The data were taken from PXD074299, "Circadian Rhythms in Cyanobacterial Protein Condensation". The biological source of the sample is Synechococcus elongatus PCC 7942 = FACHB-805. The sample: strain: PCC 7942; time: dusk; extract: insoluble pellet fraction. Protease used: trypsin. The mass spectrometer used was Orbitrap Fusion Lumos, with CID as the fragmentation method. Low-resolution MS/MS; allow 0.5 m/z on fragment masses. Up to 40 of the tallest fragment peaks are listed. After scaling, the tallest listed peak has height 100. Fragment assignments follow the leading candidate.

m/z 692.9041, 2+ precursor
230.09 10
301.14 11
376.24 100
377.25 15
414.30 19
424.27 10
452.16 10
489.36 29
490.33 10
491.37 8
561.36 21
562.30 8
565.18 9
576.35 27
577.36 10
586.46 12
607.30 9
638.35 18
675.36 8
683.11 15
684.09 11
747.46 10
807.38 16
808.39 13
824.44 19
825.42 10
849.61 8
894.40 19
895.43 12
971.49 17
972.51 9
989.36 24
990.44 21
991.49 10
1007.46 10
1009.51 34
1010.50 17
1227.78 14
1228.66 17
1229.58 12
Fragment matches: y1 at 376.24; y3 at 638.35; y4 at 824.44; y5 at 971.49; b1 at 301.14; b2 at 414.30; b3 at 561.36; b4 at 747.46; b5 at 894.40; b6 at 1009.51; y4-17 at 807.38; y1 isotope at 377.25; b3 isotope at 562.30; y4 isotope at 825.42; b5 isotope at 895.43; y5 isotope at 972.51; b6 isotope at 1010.50
Putative peptide: [TMT6plex]-ALFWFDK[TMT6plex], 99%
Modifications: a TMT 6/10/11-plex tag on the N-terminus and a TMT 6/10/11-plex tag on K7; Elemental formula: C64[13C]8H103N11[15N]2O14; Error: -1.4 ppm; Protein: 1,4-alpha-glucan branching enzyme GlgB (glgB, P16954); Protein positions: 425-431; Species: Synechococcus elongatus; Peptide ends: one end was not made by the enzyme; Residues whose order the peaks leave open: none